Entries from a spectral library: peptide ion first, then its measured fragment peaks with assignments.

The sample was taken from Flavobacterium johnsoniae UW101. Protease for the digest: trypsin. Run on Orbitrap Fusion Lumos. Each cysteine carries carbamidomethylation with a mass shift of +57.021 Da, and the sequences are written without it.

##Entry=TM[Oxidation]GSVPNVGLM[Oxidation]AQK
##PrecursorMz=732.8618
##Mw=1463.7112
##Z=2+
   Ion m/z  Intensity      label
  129.1018         51     y1-H2O
  130.0857         35     y1-NH3
  136.0752         82
  147.1122         59         y1
  150.0543         73
  151.0625         30
  157.0967         60     int VG
  175.1184         41
  185.0915         65   b2-CH4SO
  201.1236         36
  205.0636         78 int M[Oxidation]G
  212.1024         37     int PN
  214.0528        220
  223.1556         38
  229.1541         37
  249.0901        281         b2
  251.1499         55
  274.0842         34
  275.1711         40         y2
  276.1336         42
  306.1115        122         b3
  311.1710         39    int VPN
  346.2086         46         y3
  357.1223         37
  375.1329        227     b4-H2O
  382.2070         36
  393.1433        176         b4
  410.2021         73
  428.2142         41   b5-CH4SO
  446.2055        114
  456.1918         57
  464.2171        102
  474.2019        167     b5-H2O
  487.2609        113       y9++
  493.2433         70         y4
  513.7814         30
  599.3506         87   y6-CH4SO
  607.3255         36
  663.3494        160         y6
  698.4189         36   y7-CH4SO
  762.4197         68         y7
  806.4051         33
  812.4572         39   y8-CH4SO
  823.4227         30
  909.5143        575   y9-CH4SO
  955.5079         42
  956.4944         82     y9-NH3
  967.6154         38
  973.5126        999         y9
  973.6264         49
 1002.4698         41
 1008.5838         41  y10-CH4SO
 1026.4335         35
 1026.5499         41
 1066.4764         36
 1072.5817         89        y10
 1090.4354         30
 1106.5291         91
 1125.4902         39
 1152.6342        113  y12-CH4SO
 1197.6451         73
 1215.6541         40
 1216.6317        170        y12
 1223.5873         41
END
Confidence: almost certain

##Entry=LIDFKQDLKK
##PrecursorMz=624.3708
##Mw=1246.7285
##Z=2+
   Ion m/z  Intensity      label
  116.1117         46
  120.0805         75      imm F
  129.1019        607     y1-H2O
  130.0860        634     y1-NH3
  136.0754        482
  136.8398         49
  147.1125        387         y1
  163.7989         67
  175.1187        129
  177.1017         97
  182.3991         62
  196.2883         61
  199.1804        919         a2
  218.1496         91
  227.0669         70
  227.1754        186         b2
  231.3312         69
  244.0923        135
  249.1597        799
  275.2079        117         y2
  277.1546        105
  285.1227         62
  290.1602         71
  312.7071         69
  319.1402         92
  342.2028        293         b3
  350.2476         67
  357.1768         76    int QDL
  374.2159        131
  388.2924        137         y3
  461.2755        101
  485.2724         71   int KQDL
  508.0121         71
  511.2868        134       y8++
  519.2571         81   int DFKQ
  541.2567        363
  557.2025         65
  560.8257         70
  567.8275        143       y9++
  613.3705         99     y5-H2O
  617.3012        357
  631.3763        166         y5
  634.2759         89
  730.3855        277
  747.3663        183
  759.4698        131         y6
  841.4121        105
  858.4437        308
  860.4520        153         b7
  875.4624        148
  887.4224        106
  894.4452         76
  906.5425        133         y7
  944.4481        421
  956.4474        106
  973.4698        999
  975.4644        100
  989.5515         76
 1003.5627         80     y8-H2O
 1007.4855         81
 1021.5690        843         y8
 1081.5079        104
 1086.5558        108
 1091.5460        154
END
Confidence: almost certain

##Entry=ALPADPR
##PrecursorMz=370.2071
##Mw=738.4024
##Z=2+
   Ion m/z  Intensity      label
   86.0957        111    imm L/I
  112.0863         12  imm R-NH3
  129.1017         14
  141.1014         51  int PA-CO
  157.1328        223         a2
  158.0912         12     y1-NH3
  169.0964         43     int PA
  175.1181        100         y1
  183.1120         11
  185.1274         30         b2
  212.1383         34
  255.1442         48     y2-NH3
  272.1709        999         y2
  278.1469         28       y5++
  284.1233        204    int PAD
  458.2342         27         y4
  555.2868         41         y5
END
Confidence: almost certain

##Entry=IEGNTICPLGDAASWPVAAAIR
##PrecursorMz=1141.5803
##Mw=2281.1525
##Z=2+
   Ion m/z  Intensity      label
  175.1180         71         y1
  197.1275         22     int PV
  215.1381         43         a2
  243.1331         63         b2
  255.1079         62 int GNT-H2O
  268.1643         21    int PLG
  273.1185         68    int GNT
  283.1028         24 int EGN-H2O
  288.2021         23         y2
  300.1546         25         b3
  301.1133         29    int EGN
  341.1809         29
  359.2392         56         y3
  366.1396         74
  368.1917         35
  369.1755         32
  371.1736         62    int ICP
  383.1915         54   int PLGD
  384.1503        122
  386.2021         32         a4
  402.1608         53   int EGNT
  410.2387         34  int PVAAA
  414.1969         29         b4
  430.2758         61         y4
  451.2286         23
  452.2129         71
  454.2283         21  int PLGDA
  469.2391         42
  470.2236         57
  479.2234         38
  480.2081         26
  487.2495         33         a5
  497.2340        151     b5-H2O
  498.2206         30     b5-NH3
  501.3131         74         y5
  515.2448         76         b5
  525.2650         24 int PLGDAA
  543.2217         37
  565.2968         36
  566.2545         22
  582.3230         21
  583.3090         46
  610.3178         41     b6-H2O
  611.3052         35     b6-NH3
  657.2643         31
  658.2513         31
  680.4077         33     y7-NH3
  697.4338        399         y7
  743.3393         23
  771.3347         27     b7-NH3
  883.5121        133         y8
  970.5437        184         y9
 1041.5807        165        y10
 1112.6172        399        y11
 1227.6439        127        y12
 1284.6650        403        y13
 1397.7489         83        y14
 1476.7896         42    y15-H2O
 1477.7871         43    y15-NH3
 1494.8004        999        y15
 1636.8188         40    y16-H2O
 1637.8118         65    y16-NH3
 1654.8307        492        y16
 1767.9136         75        y17
END
Confidence: almost certain